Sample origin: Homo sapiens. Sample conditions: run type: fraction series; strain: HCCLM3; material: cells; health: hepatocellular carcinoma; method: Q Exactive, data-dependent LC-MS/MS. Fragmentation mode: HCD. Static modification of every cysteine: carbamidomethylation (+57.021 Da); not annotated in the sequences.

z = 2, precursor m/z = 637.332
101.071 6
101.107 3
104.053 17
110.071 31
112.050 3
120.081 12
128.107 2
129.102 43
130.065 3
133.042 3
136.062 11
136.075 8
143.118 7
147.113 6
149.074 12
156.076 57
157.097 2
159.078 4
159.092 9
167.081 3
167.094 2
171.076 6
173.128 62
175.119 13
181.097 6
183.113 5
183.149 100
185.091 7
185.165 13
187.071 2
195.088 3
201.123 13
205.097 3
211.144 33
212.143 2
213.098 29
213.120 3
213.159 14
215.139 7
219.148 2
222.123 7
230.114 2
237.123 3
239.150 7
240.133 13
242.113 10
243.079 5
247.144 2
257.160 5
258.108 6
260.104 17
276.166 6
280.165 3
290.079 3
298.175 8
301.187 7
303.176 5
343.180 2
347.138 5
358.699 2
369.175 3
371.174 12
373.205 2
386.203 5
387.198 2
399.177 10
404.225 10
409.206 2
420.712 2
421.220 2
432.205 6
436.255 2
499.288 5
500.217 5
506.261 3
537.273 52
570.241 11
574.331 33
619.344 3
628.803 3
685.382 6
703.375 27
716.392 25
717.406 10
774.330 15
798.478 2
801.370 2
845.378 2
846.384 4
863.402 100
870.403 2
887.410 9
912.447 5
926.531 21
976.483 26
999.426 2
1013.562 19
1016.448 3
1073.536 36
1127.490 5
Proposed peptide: SLPICEGLTQR (confidence 99%)
Modified residues: only the fixed ones | Calculated monoisotopic mass: 1272.6496 Da | Explained intensity: 36% | Bond coverage: 8 of 10 | Observed mass: 1272.649 Da | Order taken from the database: S1-L2, G7-L8
Fragment assignments: 101.071 = immonium Q, 133.042 = immonium C(cam), 173.128 = a2, 175.119 = y1, 183.113 = b2-H2O, 201.123 = b2, 280.165 = b3-H2O, 298.175 = b3, 303.176 = y2, 371.174 = int(PIC), 387.198 = y3-NH3, 404.225 = y3, 432.205 = y7 2+, 500.217 = int(PICE), 537.273 = y9 2+, 574.331 = y5, 703.375 = y6, 846.384 = y7-NH3, 863.402 = y7, 976.483 = y8, 1073.536 = y9